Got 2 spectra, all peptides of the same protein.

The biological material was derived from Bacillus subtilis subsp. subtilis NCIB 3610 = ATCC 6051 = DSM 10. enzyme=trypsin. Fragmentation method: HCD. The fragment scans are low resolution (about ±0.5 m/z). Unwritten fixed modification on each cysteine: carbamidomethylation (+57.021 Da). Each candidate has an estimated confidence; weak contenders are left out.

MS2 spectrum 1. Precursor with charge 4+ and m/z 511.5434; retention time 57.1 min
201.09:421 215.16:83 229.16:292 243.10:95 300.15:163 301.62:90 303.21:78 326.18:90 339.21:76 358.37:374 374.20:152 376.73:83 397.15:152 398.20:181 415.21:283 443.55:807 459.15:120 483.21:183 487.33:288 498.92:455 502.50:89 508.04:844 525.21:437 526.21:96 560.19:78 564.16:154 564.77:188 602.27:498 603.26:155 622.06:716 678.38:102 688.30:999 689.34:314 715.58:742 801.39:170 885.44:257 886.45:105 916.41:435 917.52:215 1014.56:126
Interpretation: KPIDAYLDIEGIIDIAKR
Match confidence: confident
Ion assignments:
m/z 303.21: y(2)
m/z 374.20: y(3)
m/z 487.33: y(4)
m/z 602.27: y(5)
m/z 301.62: y(5)++
m/z 715.58: y(6)
m/z 358.37: y(6)++
m/z 885.44: y(8)
m/z 1014.56: y(9)
m/z 508.04: y(9)++
m/z 564.77: y(10)++
m/z 376.73: y(10)+++
m/z 622.06: y(11)++
m/z 678.38: y(12)++
m/z 339.21: b(3)
m/z 525.21: b(5)
m/z 688.30: b(6)
m/z 801.39: b(7)
m/z 916.41: b(8)
m/z 459.15: b(8)++
m/z 498.92: y(9)-H2O++
m/z 415.21: y(11)+++ or y(7)++
m/z 526.21: b(5) iso1
m/z 603.26: y(5) iso1
m/z 689.34: b(6) iso1
m/z 886.45: y(8) iso1
m/z 917.52: b(8) iso1

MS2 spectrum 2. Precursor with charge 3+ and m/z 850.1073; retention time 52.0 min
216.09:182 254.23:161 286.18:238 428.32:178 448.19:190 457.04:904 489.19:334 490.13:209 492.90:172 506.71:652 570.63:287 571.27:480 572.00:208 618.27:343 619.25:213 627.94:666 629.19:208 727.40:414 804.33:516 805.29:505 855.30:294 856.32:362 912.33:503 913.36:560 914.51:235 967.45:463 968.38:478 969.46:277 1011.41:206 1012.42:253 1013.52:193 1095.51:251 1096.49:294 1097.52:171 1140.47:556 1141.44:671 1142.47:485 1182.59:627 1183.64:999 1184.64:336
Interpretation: RPEMNVQGVELLSQYWESVRK
Match confidence: confident
Ion assignments:
m/z 489.19: y(4)
m/z 618.27: y(5)
m/z 804.33: y(6)
m/z 967.45: y(7)
m/z 1095.51: y(8)
m/z 1182.59: y(9)
m/z 855.30: b(7)
m/z 428.32: b(7)++
m/z 912.33: b(8)
m/z 1011.41: b(9)
m/z 506.71: b(9)++
m/z 1140.47: b(10)
m/z 571.27: b(10)++
m/z 727.40: b(13)++
m/z 286.18: y(2)-NH3

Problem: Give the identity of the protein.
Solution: Pyruvate carboxylase (pyc, Q9KWU4).

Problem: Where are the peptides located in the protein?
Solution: KPIDAYLDIEGIIDIAKR (60-77), RPEMNVQGVELLSQYWESVRK (793-813).

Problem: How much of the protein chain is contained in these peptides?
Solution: Covered: 39 of 1148 residues = 3%.